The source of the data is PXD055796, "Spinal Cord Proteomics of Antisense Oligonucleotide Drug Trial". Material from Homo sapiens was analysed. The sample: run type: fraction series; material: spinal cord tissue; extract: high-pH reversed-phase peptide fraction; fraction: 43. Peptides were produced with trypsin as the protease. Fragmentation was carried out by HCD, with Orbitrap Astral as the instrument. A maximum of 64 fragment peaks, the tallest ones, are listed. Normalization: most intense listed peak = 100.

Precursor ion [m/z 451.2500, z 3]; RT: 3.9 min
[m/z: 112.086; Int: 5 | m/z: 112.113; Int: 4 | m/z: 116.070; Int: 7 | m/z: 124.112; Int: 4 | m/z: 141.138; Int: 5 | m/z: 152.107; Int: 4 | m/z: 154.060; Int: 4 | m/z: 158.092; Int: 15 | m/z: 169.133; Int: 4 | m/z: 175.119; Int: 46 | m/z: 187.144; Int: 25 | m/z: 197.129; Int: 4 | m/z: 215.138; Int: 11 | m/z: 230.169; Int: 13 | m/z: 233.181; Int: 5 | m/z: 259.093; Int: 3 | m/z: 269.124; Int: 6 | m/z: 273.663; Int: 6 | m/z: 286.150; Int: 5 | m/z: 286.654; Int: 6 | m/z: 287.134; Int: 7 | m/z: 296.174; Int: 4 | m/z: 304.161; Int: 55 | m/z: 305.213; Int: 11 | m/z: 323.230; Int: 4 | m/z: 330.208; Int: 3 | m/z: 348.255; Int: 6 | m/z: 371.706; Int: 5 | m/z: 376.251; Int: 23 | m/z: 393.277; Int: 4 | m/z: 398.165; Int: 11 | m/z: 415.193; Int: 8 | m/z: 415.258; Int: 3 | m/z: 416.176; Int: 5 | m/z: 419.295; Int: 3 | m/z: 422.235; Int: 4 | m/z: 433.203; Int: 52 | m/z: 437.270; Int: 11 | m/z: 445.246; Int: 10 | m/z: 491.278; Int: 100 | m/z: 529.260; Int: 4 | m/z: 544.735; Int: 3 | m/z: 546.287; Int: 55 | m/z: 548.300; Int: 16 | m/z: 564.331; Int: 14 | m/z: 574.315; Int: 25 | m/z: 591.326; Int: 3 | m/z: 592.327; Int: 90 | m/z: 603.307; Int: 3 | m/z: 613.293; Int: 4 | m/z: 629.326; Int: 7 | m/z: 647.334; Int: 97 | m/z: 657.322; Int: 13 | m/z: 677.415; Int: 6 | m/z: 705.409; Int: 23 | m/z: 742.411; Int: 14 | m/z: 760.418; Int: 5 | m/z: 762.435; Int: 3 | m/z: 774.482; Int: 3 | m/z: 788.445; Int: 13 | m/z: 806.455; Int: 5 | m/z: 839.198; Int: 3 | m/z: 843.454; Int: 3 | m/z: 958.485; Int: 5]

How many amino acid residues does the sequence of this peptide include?
A total of 9 residues.

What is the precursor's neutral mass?
1350.728 Da, the result of (m/z minus 1.00728) times 3.

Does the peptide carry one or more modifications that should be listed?
Yes, record a TMTpro tag on the N-terminus.

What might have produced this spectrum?
  [TMTpro]-ADTLTLEER	0.99

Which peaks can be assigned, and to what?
{"175.119": "y(1)", "304.161": "y(2)", "433.203": "y(3)", "546.287": "y(4)", "647.334": "y(5)", "760.418": "y(6)", "376.251": "b(1)", "491.278": "b(2)", "592.327": "b(3)", "705.409": "b(4)", "806.455": "b(5)", "158.092": "y(1)-NH3", "286.150": "y(2)-H2O", "287.134": "y(2)-NH3", "415.193": "y(3)-H2O", "416.176": "y(3)-NH3", "529.260": "y(4)-NH3", "629.326": "y(5)-H2O", "742.411": "y(6)-H2O", "371.706": "y(6)-H2O 2+", "843.454": "y(7)-H2O", "422.235": "y(7)-H2O 2+", "958.485": "y(8)-H2O", "574.315": "b(3)-H2O", "788.445": "b(5)-H2O", "348.255": "a(1)", "564.331": "a(3)", "677.415": "a(4)", "445.246": "precursor-H2O 3+", "187.144": "int(TL-CO)", "197.129": "int(TL-H2O)", "215.138": "int(TL)", "259.093": "int(EE)", "112.086": "R-NH3 immonium", "305.213": "tag ion"}

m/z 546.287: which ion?
m/z: 546.287 | Ion: y(4) | Description: the last 4 residues (LEER), charge 1+